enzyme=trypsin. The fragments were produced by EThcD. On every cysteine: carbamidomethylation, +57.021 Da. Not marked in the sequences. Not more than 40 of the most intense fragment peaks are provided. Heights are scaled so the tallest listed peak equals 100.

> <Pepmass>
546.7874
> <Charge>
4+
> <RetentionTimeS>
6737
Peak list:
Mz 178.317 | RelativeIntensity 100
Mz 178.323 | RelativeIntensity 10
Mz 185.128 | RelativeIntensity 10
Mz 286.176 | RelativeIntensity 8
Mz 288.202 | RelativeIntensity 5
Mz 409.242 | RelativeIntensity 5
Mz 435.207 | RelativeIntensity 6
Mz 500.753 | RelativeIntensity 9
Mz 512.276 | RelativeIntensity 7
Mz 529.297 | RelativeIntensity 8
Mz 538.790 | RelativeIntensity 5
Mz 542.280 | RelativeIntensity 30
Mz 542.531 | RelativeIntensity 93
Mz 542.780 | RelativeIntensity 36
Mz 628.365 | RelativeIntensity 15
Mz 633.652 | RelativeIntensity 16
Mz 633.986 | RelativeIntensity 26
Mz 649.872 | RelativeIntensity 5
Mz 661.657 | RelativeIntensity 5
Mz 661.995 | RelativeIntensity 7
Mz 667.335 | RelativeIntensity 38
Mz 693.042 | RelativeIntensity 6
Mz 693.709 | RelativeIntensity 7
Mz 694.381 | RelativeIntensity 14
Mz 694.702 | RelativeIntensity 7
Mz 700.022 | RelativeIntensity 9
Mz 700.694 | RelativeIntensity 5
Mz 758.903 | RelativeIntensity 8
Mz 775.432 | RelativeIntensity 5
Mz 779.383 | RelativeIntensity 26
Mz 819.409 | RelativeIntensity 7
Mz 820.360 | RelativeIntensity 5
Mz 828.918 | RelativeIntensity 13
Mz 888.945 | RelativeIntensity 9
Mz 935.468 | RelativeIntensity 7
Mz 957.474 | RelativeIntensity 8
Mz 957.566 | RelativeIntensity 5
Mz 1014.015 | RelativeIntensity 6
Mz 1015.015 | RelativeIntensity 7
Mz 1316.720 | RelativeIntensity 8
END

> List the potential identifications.
ALTPEVFAQKVDAEMEHLR
Match probability: 90%

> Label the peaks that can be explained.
[(185.128, "b_2"), (286.176, "b_3"), (288.202, "y_2"), (409.242, "z_3"), (435.207, "z_7 2+"), (500.753, "y_17 4+"), (529.297, "c_5"), (542.280, "prec-H2O 4+"), (542.531, "prec-NH3 4+"), (542.780, "prec-NH3 4+ iso1"), (628.365, "c_6"), (633.652, "y_16 3+"), (633.986, "y_16 3+ iso1"), (661.995, "z_17 3+"), (667.335, "y_17 3+"), (694.381, "c_13 2+"), (758.903, "c_14 2+"), (775.432, "c_7"), (779.383, "z_13 2+"), (828.918, "z_14 2+"), (888.945, "c_16 2+"), (957.474, "c_17 2+"), (1014.015, "c_18 2+"), (1316.720, "c_12")]